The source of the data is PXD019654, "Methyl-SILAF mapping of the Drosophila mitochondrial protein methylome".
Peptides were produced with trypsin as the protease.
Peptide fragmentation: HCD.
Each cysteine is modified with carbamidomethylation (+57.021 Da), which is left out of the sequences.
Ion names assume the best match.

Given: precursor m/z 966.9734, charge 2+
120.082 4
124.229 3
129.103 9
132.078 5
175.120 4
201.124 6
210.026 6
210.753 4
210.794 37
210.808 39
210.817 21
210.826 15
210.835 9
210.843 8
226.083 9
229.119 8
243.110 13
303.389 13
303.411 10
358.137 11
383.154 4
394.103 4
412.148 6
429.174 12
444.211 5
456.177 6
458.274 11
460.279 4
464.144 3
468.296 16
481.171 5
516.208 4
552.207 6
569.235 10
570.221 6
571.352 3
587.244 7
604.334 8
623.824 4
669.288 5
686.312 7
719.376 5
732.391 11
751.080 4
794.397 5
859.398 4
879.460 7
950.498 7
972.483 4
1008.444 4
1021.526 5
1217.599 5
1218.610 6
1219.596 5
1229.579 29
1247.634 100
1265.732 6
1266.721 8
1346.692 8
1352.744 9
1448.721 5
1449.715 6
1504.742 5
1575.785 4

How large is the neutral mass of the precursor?
Computed: 1931.932 Da. Method: (m/z − 1.00728) × 2.

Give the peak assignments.
460.28 is y4; 604.33 is y6; 732.39 is y8; 879.46 is y9; 950.50 is y10; 1021.53 is y11; 1247.63 is y13; 1346.69 is y14; 243.11 is b2; 358.14 is b3; 429.17 is b4; 516.21 is b5; 587.24 is b6; 686.31 is b7; 129.10 is y1-H2O; 226.08 is b2-NH3; 412.15 is b4-NH3; 569.24 is b6-H2O; 570.22 is b6-NH3; 669.29 is b7-NH3; 120.08 is imm F

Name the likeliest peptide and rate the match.
NQDASAVPEAAFGAGSAIEK [99%]

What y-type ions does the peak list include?
y4, y6, y8, y9, y10, y11, y13 and y14.

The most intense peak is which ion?
The ion observed at m/z 1247.634 is y13. It represents the last 13 residues (PEAAFGAGSAIEK), charge 1+.

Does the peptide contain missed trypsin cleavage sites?
None were missed.